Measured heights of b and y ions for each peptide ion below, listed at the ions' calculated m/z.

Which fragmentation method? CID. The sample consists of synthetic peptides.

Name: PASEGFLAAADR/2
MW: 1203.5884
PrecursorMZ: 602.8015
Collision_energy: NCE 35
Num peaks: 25
175.119 40 y1
256.129 140 b3
290.146 70 y2
361.183 170 y3
382.208 20 y7++
385.172 220 b4
410.719 20 y8++
432.220 400 y4
442.193 110 b5
475.241 30 y9++
503.257 789 y5
518.757 60 y10++
554.275 110 y11++
589.262 140 b6
616.341 599 y6
702.346 180 b7
763.410 350 y7
773.383 310 b8
820.431 839 y8
844.420 90 b9
915.457 40 b10
949.474 230 y9
1030.484 120 b11
1036.506 999 y10
1107.543 160 y11

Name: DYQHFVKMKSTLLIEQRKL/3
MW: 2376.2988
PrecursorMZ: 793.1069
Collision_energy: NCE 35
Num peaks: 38
260.197 57 y2
279.098 38 b2
393.745 38 y6++
395.680 38 b6++
407.156 57 b3
416.298 38 y3
450.287 38 y7++
459.727 19 b7++
506.829 57 y8++
525.247 38 b8++
544.357 773 y4
557.353 38 y9++
589.295 207 b9++
600.869 151 y10++
632.811 94 b10++
664.917 170 y11++
673.399 622 y5
683.335 113 b11++
691.283 528 b5
730.437 321 y12++
739.877 302 b12++
786.483 622 y6
796.419 94 b13++
844.019 641 y14++
852.961 641 b14++
899.567 604 y7
917.553 999 y15++
918.447 509 b7
981.511 113 b16++
986.082 961 y16++
1012.651 207 y8
1049.487 207 b8
1059.562 207 b17++
1113.699 189 y9
1123.609 57 b18++
1177.582 75 b9
1200.731 189 y10
1328.826 57 y11

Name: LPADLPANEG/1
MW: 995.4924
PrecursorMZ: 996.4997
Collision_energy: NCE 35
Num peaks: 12
319.125 20 y3
397.208 120 b4
487.215 999 y5
510.292 260 b5
600.299 230 y6
607.345 30 b6
678.382 130 b7
715.326 20 y7
786.363 20 y8
792.425 210 b8
883.416 110 y9
921.468 569 b9

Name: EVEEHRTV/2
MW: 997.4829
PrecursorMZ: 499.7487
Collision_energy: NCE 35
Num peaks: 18
219.134 120 y2
229.118 140 b2
256.651 160 y4++
312.635 220 b5++
321.172 210 y5++
358.161 110 b3
375.235 589 y3
385.693 659 y6++
390.685 170 b6++
435.227 559 y7++
441.209 999 b7++
487.203 100 b4
512.294 899 y4
624.262 150 b5
641.337 609 y5
770.379 869 y6
780.363 150 b6
869.448 10 y7

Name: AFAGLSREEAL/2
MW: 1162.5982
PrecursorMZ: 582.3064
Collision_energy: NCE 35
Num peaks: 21
203.139 83 y2
219.113 83 b2
290.150 52 b3
332.182 21 y3
347.171 31 b4
416.719 31 b8++
460.255 198 b5
461.224 62 y4
473.254 156 y9++
481.241 198 b9++
516.759 999 b10++
547.287 73 b6
617.325 83 y5
703.389 62 b7
704.357 312 y6
817.441 52 y7
832.431 94 b8
874.463 198 y8
945.500 146 y9
961.474 281 b9
1032.511 135 b10

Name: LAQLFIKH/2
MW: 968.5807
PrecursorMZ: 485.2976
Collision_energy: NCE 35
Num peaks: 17
156.077 904 y1
185.128 285 b2
284.172 166 y2
313.187 666 b3
329.208 48 y5++
393.237 785 y6++
397.256 309 y3
407.763 24 b7++
426.271 262 b4
428.756 999 y7++
544.324 880 y4
573.340 357 b5
657.408 856 y5
686.424 690 b6
785.467 428 y6
814.519 190 b7
856.504 95 y7

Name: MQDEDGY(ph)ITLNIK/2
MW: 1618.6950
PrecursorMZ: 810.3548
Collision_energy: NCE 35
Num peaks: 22
260.106 270 b2
374.240 529 y3
375.133 260 b3
487.324 350 y4
504.176 200 b4
558.770 20 y9++
588.372 859 y5
619.203 450 b5
623.292 20 y10++
676.224 90 b6
701.456 779 y6
744.835 160 y12++
919.254 220 b7
944.485 220 y7
1001.507 969 y8
1032.338 330 b8
1116.534 859 y9
1133.386 100 b9
1245.576 240 y10
1246.470 280 b10
1360.513 999 b11
1473.597 100 b12

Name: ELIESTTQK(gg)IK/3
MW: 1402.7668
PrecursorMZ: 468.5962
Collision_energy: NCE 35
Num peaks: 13
147.113 30 y1
243.134 100 b2
251.671 20 y3++
260.197 20 y2
315.700 30 y4++
366.224 80 y5++
416.748 100 y6++
460.264 480 y7++
502.335 40 y3
524.785 999 y8++
572.293 30 b5
581.327 260 y9++
630.393 20 y4